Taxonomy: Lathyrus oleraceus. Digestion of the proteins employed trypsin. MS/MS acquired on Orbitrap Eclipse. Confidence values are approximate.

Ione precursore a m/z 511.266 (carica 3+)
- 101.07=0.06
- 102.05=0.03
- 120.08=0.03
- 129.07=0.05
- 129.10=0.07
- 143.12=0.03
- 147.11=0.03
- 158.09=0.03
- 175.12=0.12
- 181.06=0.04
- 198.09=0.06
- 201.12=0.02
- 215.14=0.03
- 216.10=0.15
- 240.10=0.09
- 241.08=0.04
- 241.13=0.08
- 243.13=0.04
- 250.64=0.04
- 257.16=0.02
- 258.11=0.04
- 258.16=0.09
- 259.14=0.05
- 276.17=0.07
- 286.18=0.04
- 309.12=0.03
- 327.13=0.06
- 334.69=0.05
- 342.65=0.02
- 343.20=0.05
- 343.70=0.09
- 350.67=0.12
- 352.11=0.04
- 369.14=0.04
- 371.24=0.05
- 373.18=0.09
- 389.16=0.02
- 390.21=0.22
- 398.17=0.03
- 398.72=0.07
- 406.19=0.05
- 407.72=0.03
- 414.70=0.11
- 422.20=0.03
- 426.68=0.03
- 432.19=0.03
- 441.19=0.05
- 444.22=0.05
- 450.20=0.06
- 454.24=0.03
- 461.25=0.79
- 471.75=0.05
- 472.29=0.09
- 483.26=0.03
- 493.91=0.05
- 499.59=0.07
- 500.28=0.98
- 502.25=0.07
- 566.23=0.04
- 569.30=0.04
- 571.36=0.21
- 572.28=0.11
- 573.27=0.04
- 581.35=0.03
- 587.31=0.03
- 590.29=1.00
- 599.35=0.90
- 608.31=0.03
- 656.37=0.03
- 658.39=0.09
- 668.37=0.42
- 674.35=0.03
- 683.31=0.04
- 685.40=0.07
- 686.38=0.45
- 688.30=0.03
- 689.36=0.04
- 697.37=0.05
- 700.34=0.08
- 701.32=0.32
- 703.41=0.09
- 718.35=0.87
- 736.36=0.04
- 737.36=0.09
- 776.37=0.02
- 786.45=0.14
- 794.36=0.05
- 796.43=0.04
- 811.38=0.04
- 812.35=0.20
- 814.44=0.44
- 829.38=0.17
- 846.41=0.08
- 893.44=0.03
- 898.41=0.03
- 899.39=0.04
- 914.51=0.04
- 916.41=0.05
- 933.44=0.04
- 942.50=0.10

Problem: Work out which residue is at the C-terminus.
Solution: R = arginine.

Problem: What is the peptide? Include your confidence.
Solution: TRLEVSQQEANTR (confident, 99%)

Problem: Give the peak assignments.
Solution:
  175.12 y1
  276.17 y2
  390.21 y3
  461.25 y4
  590.29 y5
  718.35 y6
  846.41 y7
  933.44 y8
  258.16 b2
  371.24 b3
  500.28 b4
  250.64 b4 2+
  599.35 b5
  686.38 b6
  343.70 b6 2+
  814.44 b7
  407.72 b7 2+
  942.50 b8
  471.75 b8 2+
  158.09 y1-NH3
  259.14 y2-NH3
  373.18 y3-NH3
  444.22 y4-NH3
  572.28 y5-H2O
  573.27 y5-NH3
  700.34 y6-H2O
  701.32 y6-NH3
  350.67 y6-H2O 2+
  829.38 y7-NH3
  414.70 y7-H2O 2+
  916.41 y8-NH3
  241.13 b2-NH3
  483.26 b4-NH3
  581.35 b5-H2O
  668.37 b6-H2O
  334.69 b6-H2O 2+
  796.43 b7-H2O
  398.72 b7-H2O 2+
  472.29 a4
  571.36 a5
  658.39 a6
  786.45 a7
  914.51 a8
  198.09 int. SQ-H2O
  215.14 int. LE-CO
  216.10 int. SQ
  240.10 int. QE-H2O
  243.13 int. LE
  258.11 int. QE
  101.07 imm. Q
  102.05 imm. E

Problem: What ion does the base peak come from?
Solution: The peak at m/z 590.29 belongs to y5, i.e. the last 5 residues (EANTR), charge 1+.

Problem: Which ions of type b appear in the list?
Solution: b2, b3, b4, b5, b6, b7 and b8.